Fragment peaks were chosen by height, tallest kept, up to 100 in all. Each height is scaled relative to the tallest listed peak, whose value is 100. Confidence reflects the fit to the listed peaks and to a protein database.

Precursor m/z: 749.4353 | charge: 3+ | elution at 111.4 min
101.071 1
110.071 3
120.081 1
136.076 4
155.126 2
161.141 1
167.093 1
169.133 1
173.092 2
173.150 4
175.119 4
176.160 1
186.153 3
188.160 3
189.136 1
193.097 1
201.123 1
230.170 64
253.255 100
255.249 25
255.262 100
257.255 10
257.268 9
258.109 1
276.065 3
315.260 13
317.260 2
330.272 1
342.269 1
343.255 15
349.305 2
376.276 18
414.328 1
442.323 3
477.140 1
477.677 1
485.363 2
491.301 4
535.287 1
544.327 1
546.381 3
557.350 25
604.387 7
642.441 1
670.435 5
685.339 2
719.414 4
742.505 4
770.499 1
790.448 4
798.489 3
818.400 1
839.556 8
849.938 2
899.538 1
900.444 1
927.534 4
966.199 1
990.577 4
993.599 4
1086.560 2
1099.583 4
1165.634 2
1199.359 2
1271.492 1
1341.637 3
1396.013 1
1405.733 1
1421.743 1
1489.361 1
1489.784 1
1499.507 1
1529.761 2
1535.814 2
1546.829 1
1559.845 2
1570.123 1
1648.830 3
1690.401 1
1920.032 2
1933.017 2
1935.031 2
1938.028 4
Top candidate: [+229.1629]-IVDIQEGDK[+229.1629]ADIDK[+229.1629] [0.99]
PTMs: a TMT 6/10/11-plex tag on the N-terminus, a TMT 6/10/11-plex tag on K9 and a TMT 6/10/11-plex tag on K14; Chemical formula: C90[13C]12H171N20[15N]3O32; Monoisotopic mass: 2245.2774 Da; Mass error: +3.0 ppm; Cleavages seen: 12 of 13; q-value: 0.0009
Peak identities: 230.170 intact tag | 557.350 b3 | 376.276 y1 | 343.255 b1 | 315.260 a1 | 604.387 y3 | 670.435 b4 | 927.534 b6 | 790.448 y5 | 491.301 y2 | 719.414 y4 | 1099.583 b8 | 798.489 b5 | 442.323 b2 | 1559.845 y10-NH3 | 642.441 a4 | 544.327 int. DK[+229.1629]A | 414.328 a2 | 899.538 a6 | 770.499 a5 | 101.071 imm(Q)

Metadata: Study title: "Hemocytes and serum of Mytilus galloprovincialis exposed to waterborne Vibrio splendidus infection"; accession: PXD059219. Species of origin: Mytilus galloprovincialis. The sample: run type: fraction series; material: hemocytes; tmt mix: 5 control and 5 Vibrio splendidus infected pools; fraction: high pH fraction 4. The enzyme used for digestion was trypsin. Tandem mass spectra were obtained on LTQ Orbitrap Elite.